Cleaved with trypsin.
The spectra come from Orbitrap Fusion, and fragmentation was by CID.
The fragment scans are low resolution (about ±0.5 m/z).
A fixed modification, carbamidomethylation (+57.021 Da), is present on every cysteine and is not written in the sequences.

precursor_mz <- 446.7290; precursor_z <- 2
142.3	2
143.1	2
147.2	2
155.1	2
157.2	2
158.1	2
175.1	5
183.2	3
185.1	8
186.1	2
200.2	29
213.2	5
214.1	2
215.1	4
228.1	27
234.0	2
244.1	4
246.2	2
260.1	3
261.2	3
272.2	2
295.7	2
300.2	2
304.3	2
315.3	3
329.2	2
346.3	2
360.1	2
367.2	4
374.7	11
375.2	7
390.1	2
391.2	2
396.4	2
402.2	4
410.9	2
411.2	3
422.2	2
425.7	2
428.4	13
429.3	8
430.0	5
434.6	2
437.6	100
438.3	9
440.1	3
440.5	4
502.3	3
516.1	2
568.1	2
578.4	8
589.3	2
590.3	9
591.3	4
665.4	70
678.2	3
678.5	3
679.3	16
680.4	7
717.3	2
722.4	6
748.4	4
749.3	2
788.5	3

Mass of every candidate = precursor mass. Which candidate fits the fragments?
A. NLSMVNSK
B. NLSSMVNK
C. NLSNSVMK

Candidate B. Ion matches (b and y): 7 for A, 10 for B and 8 for C.

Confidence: 0.99
Annotated peaks:
578.4	y5
665.4	y6 +S
228.1	b2 +NL
315.3	b3 +S
402.2	b4 +S
244.1	y2-NH3
200.2	a2
437.6	p-H2O²⁺